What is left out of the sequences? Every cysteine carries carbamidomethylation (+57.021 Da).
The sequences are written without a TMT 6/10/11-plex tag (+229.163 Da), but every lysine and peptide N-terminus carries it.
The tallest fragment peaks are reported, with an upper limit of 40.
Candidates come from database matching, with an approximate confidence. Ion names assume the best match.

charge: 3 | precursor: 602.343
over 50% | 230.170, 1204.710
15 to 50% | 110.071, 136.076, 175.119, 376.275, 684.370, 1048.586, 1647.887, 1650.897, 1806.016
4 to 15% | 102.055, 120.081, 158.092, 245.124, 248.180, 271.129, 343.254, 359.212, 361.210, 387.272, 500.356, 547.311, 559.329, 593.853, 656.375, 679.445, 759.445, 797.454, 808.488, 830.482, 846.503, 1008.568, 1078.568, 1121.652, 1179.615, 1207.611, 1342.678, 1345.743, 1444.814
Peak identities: [(175.119, "y1 +R"), (679.445, "y3 +FK"), (808.488, "y4 +E"), (1008.568, "y6 +AE"), (1121.652, "y7 +L"), (1345.743, "y9 +SH"), (1444.814, "y10 +V"), (361.210, "b1 +M"), (547.311, "b3 +VS"), (684.370, "b4 +H"), (797.454, "b5 +L"), (158.092, "y1-NH3"), (656.375, "a4"), (102.055, "E immonium"), (110.071, "H immonium"), (120.081, "F immonium"), (230.170, "whole tag")]
Best match: MVSHLAEEFKR (99%)
Mods: only the fixed ones; Formula: C75[13C]8H135N19[15N]2O21S; Intensity explained: 38%; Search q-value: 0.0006; Neutral mass: 1804.007 Da; Order not shown by the fragments: A6-E7, F9-K10

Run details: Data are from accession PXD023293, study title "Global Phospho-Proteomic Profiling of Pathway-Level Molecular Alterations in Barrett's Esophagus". Sampled organism(s): Homo sapiens. Protease used: trypsin. Measured on Q Exactive HF-X. These are deconvoluted peaks, so an ion of higher charge, the precursor included, can appear at its 1+ m/z.